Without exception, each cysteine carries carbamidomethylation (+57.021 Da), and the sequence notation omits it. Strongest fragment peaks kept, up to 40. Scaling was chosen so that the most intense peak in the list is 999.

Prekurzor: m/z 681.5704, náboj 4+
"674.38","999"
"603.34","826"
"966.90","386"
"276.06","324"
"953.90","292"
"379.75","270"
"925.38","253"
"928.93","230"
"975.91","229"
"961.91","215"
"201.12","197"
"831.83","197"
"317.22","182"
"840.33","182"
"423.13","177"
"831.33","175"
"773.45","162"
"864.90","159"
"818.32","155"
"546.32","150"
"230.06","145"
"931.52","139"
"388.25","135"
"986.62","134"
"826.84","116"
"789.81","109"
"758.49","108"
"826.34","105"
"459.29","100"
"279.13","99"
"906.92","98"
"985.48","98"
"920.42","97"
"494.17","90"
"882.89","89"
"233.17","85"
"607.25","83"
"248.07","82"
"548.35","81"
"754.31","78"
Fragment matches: 317.22 is y3+, 388.25 is y4+, 459.29 is y5+, 546.32 is y6+, 603.34 is y7+, 674.38 is y8+, 773.45 is y9+, 864.90 is y19++, 928.93 is y21++, 985.48 is y22++, 276.06 is b2+, 423.13 is b3+, 494.17 is b4+, 607.25 is b5+, 754.31 is b6+, 920.42 is y21-NH3++, 248.07 is a2+, 201.12 is int. TV
Best match: CDFALFLGASSENAGTLGTVAGSAAGLK + a calcium ion in place of two protons (+37.947 Da) (site open)
Est. probability: 90%
Close rivals: nothing close
Protein: Multifunctional protein CAD (CAD, P27708); Taxon: Homo sapiens

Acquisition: Sample from Homo sapiens. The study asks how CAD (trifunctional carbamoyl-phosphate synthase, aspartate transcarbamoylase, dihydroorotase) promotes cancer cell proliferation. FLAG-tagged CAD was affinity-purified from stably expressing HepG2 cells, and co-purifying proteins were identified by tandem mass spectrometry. The digesting enzyme was trypsin. Recorded with HCD fragmentation (instrument: Q Exactive).